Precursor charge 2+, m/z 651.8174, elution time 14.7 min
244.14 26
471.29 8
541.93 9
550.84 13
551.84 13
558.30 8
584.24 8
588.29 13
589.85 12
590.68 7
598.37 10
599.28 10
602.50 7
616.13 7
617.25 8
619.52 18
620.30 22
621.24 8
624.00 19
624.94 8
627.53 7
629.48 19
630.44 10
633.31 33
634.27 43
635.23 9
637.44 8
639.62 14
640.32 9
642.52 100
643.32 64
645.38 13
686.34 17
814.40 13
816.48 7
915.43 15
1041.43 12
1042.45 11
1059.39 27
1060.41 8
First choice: SDGQTQSQNLPK 0.99
Molecular formula: C52H87N17O22 | Calculated monoisotopic mass: 1301.6212 Da | Backbone bonds with an ion: 6 of 11 | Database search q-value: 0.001 | Measured neutral mass: 1301.620 Da | Specificity: one end was not made by the enzyme | Residues the ladder does not order: S1-D2, G3-Q4, S7-Q8, N9-L10, P11-K12
Peak identities:
| m/z | ion |
|---|---|
| 642.52 | prec-18^2 |
| 1059.39 | b(10) |
| 244.14 | y(2) |
| 686.34 | y(6) |
| 915.43 | y(8) |
| 814.40 | y(7) |
| 550.84 | y(10)^2 |
| 1041.43 | b(10)-18 |
| 541.93 | y(10)-18^2 |
| 471.29 | y(4) |
| 1060.41 | b(10) isotope |
| 617.25 | b(6) |

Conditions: Conditions of this sample: run type: standard; material: synthetic tryptic peptide pool. The instrument was Orbitrap Fusion ETD, and the fragmentation method was CID. Fragment tolerance: 0.5 m/z. No biological sample was used; the peptides were synthesised.